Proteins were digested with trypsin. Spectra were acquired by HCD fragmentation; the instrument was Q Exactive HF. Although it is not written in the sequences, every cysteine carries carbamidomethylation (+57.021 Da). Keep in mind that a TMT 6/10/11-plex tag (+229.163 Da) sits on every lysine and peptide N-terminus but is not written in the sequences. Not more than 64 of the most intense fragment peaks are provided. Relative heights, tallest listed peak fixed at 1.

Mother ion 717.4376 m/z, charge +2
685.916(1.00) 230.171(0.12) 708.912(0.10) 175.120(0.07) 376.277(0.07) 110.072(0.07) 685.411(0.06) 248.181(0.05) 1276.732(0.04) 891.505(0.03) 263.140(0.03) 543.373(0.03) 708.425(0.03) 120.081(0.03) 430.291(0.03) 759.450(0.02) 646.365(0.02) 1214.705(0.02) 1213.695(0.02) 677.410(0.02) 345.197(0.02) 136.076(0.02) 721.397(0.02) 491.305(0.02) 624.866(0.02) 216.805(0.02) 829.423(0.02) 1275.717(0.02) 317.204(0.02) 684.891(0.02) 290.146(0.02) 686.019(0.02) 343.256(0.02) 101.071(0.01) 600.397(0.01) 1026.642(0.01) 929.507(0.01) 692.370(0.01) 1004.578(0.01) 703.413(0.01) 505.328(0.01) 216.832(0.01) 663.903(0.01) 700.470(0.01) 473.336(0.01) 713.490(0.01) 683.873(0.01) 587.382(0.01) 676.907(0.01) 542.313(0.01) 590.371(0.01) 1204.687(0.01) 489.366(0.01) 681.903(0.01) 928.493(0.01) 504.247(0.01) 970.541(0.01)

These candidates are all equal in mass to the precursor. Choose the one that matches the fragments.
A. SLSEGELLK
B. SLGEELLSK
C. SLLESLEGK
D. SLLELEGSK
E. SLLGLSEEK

Answer: E

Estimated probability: 0.99
Interpreted peaks: 230.171 = cleaved tag; 317.204 = b1; 376.277 = y1; 430.291 = b2; 505.328 = y2; 543.373 = b3; 600.397 = b4; 708.425 = precursor-H2O^2+; 713.490 = b5; 721.397 = y4; 891.505 = y6; 1004.578 = y7